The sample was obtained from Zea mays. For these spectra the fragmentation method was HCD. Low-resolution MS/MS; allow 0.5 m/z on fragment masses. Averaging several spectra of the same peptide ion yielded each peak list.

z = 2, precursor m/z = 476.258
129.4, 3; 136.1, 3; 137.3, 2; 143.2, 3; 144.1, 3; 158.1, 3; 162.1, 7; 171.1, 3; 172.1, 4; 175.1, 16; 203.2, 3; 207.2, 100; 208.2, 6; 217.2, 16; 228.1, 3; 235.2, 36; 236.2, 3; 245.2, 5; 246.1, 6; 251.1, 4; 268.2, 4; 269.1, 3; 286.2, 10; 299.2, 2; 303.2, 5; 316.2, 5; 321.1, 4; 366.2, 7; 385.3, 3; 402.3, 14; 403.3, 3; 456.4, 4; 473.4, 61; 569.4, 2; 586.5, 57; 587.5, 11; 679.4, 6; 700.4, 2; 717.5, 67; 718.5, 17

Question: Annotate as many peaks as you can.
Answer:
158.1 → y1-NH3
175.1 → y1
207.2 → a2
217.2 → b2-H2O
235.2 → b2
286.2 → y2-NH3
303.2 → y2
366.2 → b3
385.3 → y3-NH3
402.3 → y3
403.3 → y3 isotope
456.4 → y4-NH3
473.4 → y4
569.4 → y5-NH3
586.5 → y5
587.5 → y5 isotope
700.4 → y6-NH3
717.5 → y6
718.5 → y6 isotope

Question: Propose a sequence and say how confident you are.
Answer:
1. SFMIAVQR, 0.99

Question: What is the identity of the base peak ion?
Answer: The ion a2 gives the peak at m/z 207.2; it corresponds to the first 2 residues (SF), charge 1+, minus CO.

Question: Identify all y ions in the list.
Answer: y1, y2, y3, y4, y5 and y6.